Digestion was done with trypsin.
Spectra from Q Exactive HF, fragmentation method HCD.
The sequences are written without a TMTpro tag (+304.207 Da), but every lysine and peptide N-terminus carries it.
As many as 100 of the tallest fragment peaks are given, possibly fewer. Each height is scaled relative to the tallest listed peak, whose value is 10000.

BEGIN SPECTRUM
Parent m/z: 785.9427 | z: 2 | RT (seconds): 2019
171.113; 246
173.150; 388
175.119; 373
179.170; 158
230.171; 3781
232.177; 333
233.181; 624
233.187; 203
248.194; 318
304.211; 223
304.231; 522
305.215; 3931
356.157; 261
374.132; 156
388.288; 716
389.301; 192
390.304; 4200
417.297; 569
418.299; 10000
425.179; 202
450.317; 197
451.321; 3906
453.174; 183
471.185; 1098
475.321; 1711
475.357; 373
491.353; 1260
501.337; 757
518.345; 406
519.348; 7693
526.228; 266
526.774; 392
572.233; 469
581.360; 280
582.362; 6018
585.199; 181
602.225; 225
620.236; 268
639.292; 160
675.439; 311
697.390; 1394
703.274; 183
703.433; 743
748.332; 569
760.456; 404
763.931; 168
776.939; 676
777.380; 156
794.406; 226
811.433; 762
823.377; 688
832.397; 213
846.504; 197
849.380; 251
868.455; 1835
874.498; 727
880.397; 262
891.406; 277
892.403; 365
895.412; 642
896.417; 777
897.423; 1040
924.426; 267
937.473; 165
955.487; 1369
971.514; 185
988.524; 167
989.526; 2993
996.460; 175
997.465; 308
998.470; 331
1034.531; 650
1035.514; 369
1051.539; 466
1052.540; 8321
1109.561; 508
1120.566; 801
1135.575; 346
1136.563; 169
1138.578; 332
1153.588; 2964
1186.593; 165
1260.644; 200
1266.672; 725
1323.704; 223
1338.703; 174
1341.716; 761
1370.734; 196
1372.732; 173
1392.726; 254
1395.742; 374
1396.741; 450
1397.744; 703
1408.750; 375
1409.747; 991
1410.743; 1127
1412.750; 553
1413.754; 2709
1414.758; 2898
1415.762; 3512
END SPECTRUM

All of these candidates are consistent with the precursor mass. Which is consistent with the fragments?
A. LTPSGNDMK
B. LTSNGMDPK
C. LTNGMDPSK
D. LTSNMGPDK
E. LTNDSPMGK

Answer: A (LTPSGNDMK). Number of matched b and y ions: 16 for A, 7 for B, 7 for C, 7 for D and 7 for E.

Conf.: 99%
Interpreted peaks: intact tag (305.22); internal PSGN (356.16); internal SGND (374.13); a1+ (390.30); b1+ (418.30); y1+ (451.32); internal PSGND (471.19); a2+ (491.35); b2-H2O+ (501.34); b2+ (519.35); y7++ (526.77); y2+ (582.36); internal PSGNDM (602.23); a4+ (675.44); y3+ (697.39); b4+ (703.43); b5+ (760.46); prec-H2O++ (776.94); y4-NH3+ (794.41); y4+ (811.43); a6+ (846.50); y5+ (868.46); b6+ (874.50); y6-H2O+ (937.47); y6+ (955.49); b7-H2O+ (971.51); b7+ (989.53); y7-H2O+ (1034.53); y7-NH3+ (1035.51); y7+ (1052.54); b8+ (1120.57); y8-H2O+ (1135.58); y8-NH3+ (1136.56); y8+ (1153.59)